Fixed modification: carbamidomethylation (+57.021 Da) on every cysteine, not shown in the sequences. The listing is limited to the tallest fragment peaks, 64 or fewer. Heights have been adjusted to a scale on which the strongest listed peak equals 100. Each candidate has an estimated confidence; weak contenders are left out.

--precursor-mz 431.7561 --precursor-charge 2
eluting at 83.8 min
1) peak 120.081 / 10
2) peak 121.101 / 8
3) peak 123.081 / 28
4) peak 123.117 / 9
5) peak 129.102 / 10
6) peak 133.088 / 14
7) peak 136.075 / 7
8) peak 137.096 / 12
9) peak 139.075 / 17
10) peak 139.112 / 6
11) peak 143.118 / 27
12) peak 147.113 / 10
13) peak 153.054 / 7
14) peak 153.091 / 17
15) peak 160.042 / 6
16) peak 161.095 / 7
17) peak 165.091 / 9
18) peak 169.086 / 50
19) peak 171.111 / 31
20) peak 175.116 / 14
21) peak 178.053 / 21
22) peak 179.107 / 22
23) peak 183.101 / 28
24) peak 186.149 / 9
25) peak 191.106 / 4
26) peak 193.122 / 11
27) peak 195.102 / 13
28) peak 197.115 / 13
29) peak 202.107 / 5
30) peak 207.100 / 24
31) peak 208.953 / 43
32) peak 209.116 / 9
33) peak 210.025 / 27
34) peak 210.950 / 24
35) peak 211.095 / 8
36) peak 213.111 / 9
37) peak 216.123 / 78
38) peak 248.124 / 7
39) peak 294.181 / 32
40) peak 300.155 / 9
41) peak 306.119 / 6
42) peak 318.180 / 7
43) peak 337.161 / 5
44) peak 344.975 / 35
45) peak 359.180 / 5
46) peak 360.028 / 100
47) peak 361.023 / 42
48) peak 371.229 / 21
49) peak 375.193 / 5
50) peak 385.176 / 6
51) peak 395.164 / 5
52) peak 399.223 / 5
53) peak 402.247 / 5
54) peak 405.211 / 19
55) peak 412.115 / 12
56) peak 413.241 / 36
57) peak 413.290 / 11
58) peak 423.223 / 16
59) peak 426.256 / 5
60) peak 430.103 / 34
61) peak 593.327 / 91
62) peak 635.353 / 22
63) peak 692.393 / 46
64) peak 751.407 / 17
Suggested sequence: IGVAVLM[+31.9898]K, 90%
Modifications: dioxidation on M7
Chemical formula: C38H71N9O11S
Mass error: -2.0 ppm
Explained intensity: 20%
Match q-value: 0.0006
Protein: EF-hand domain-containing protein (CHLRE_02g108900v5, A8I3M2)
Position in protein: 126-133
Precursor neutral mass: 861.498 Da
Stretches of unproven order: I1-G2, A4-V5, L6-M7
Ion assignments: 129.102 y1-H2O, 143.118 a2, 147.113 y1, 171.111 b2, 405.211 y3-H2O, 423.223 y3, 593.327 y5, 692.393 y6

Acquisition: The sample under study is from Chlamydomonas reinhardtii. Conditions of this sample: material: isolated lipid droplets; treatment: nitrogen starvation; genotype: abhd1-1 knockout. Cleaved with trypsin. The spectra were recorded on Q Exactive HF.